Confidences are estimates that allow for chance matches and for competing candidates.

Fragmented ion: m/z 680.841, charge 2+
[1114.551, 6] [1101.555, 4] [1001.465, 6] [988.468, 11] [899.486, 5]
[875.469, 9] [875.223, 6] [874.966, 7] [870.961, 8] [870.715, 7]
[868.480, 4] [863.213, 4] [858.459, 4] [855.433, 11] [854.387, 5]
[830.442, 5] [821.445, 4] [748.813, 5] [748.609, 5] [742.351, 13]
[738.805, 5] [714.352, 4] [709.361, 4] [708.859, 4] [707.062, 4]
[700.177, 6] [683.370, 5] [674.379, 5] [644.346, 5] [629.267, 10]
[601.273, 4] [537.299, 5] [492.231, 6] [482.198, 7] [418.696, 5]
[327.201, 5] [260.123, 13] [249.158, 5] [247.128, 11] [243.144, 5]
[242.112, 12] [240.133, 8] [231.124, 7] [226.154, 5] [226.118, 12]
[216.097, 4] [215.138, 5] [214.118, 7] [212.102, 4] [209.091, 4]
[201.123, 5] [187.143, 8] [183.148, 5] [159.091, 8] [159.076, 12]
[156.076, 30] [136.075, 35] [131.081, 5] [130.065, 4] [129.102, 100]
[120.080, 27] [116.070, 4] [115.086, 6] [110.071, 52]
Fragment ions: 247.13 y2 +LD, 988.47 y8, 1101.56 y9 +L, 159.08 b2 +TG, 260.12 b3 +T, 1001.47 b9, 1114.55 b10 +L, 242.11 b3-H2O, 418.70 b8-H2O²⁺, 492.23 b9-H2O²⁺, 131.08 a2, 482.20 internal-SQEH, 110.07 H immonium, 120.08 F immonium
Best candidate: TGTLSQEHFLLD (99%)
Molecular formula: C60H93N15O21
Intensity explained: 28%
Cleavages seen: 5 of 11
Protein match: Aminopeptidase N (ANPEP, P15144)
Species: Homo sapiens

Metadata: Material from Homo sapiens was analysed. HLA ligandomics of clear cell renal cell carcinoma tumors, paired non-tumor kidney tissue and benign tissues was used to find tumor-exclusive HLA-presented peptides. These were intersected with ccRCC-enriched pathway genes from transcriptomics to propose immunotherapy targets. The sample: material: tumor tissue; clinical group: clear cell renal cell carcinoma; extract: HLA class II peptides (Tü39 and L243 immunoprecipitation). Sample preparation did not include digestion with a protease. Peptides were fragmented with HCD and the spectra were recorded on LTQ Orbitrap.